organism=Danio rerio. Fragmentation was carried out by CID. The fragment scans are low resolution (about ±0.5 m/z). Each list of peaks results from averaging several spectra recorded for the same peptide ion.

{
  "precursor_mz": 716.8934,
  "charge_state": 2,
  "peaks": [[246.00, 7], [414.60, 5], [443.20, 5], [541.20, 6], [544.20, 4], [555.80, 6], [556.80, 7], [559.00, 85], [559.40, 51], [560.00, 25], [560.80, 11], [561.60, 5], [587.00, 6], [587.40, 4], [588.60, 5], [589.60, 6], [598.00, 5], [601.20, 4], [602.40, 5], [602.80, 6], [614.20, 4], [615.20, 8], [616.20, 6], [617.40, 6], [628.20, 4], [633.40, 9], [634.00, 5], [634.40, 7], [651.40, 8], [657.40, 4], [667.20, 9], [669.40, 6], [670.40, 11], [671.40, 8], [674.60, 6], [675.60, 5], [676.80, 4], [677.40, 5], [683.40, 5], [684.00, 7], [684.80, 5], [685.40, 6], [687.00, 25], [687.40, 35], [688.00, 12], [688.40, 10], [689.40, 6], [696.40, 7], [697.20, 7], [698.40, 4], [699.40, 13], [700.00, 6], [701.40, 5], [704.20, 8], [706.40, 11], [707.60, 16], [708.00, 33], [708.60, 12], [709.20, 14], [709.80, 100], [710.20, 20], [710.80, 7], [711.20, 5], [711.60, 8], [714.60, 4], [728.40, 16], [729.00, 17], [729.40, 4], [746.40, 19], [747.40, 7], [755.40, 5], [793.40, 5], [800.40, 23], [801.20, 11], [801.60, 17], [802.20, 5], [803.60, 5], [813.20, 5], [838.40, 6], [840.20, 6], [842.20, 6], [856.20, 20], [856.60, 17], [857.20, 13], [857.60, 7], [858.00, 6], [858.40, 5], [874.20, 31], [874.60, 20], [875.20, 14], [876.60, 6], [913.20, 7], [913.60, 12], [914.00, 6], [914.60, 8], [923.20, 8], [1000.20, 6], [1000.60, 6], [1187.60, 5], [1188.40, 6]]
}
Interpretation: FLATSLLQPTDAR (very strong)
Modified residues: none | Formula: C64H105N17O20 | Monoisotopic mass: 1431.7722 Da | Matched intensity: 29% | Bonds covered: 6 of 12 | Residues whose order the peaks leave open: F1-T4, P9-D11, A12-R13
Fragment ions: y2 (246.00); y5 (559.00); y6 (687.40); y7 (800.40); y8 (913.60); y9 (1000.60); b6 (633.40); b7 (746.40); b8 (874.20); b11 (1187.60); y5-H2O (541.20); y6-H2O (669.40); b6-H2O (615.20); b7-H2O (728.40); b8-H2O (856.60); parent-H2O++ (708.00); b7 iso1 (747.40)